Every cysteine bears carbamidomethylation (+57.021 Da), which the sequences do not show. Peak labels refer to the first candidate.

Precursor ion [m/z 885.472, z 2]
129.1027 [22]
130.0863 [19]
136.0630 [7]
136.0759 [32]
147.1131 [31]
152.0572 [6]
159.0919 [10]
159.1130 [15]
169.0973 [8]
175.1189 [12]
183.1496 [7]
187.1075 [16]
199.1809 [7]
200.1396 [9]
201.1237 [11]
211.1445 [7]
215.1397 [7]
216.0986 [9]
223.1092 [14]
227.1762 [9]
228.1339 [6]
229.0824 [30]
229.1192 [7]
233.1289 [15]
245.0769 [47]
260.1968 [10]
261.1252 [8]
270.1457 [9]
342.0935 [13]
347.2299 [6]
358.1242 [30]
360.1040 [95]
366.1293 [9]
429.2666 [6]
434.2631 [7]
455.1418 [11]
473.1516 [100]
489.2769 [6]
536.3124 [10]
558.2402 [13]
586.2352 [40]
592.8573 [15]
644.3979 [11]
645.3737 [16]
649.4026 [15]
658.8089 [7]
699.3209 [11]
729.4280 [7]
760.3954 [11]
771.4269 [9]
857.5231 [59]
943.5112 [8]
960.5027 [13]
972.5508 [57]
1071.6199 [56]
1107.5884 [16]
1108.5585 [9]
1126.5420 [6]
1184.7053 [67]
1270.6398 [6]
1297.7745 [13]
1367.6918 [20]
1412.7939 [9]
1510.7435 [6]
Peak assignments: 129.1027 = y1-H2O, 130.0863 = y1-NH3, 147.1131 = y1, 183.1496 = int PL-CO, 199.1809 = int IL-CO, 201.1237 = int LS, 211.1445 = int PL, 227.1762 = int IL, 229.0824 = b2, 229.1192 = int DI, 245.0769 = int DE, 260.1968 = y2, 342.0935 = int DED-H2O, 347.2299 = y3, 358.1242 = b3, 360.1040 = int DED, 429.2666 = y8^2+, 434.2631 = y4, 455.1418 = b4-H2O, 473.1516 = b4, 536.3124 = y10^2+, 558.2402 = a5, 586.2352 = b5, 592.8573 = y11^2+, 644.3979 = y6, 649.4026 = y12^2+, 699.3209 = b6, 771.4269 = y14^2+, 857.5231 = y8, 972.5508 = y9, 1071.6199 = y10, 1126.5420 = b10, 1184.7053 = y11, 1297.7745 = y12, 1510.7435 = b14
Possible identities:
1. (ac)-ADEDILVDGRPLSSLK: 99%
PTMs: acetylation on the N-terminus
Formula: C76H128N20O28
Calculated monoisotopic mass: 1768.9207 Da
From protein: SAP domain-containing protein (acin-1, P91156)
Precursor neutral mass: 1768.929 Da
Order taken from the database: A1-D2, G9-R10, P11-L12

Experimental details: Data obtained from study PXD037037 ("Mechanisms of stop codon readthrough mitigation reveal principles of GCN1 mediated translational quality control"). Organisms in this study: Caenorhabditis elegans and Homo sapiens. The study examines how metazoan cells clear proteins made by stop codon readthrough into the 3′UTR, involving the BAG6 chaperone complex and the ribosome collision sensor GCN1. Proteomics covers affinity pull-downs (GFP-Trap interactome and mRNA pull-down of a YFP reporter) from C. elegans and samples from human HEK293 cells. For digestion, trypsin was used. Data were collected with HCD fragmentation on Q Exactive HF.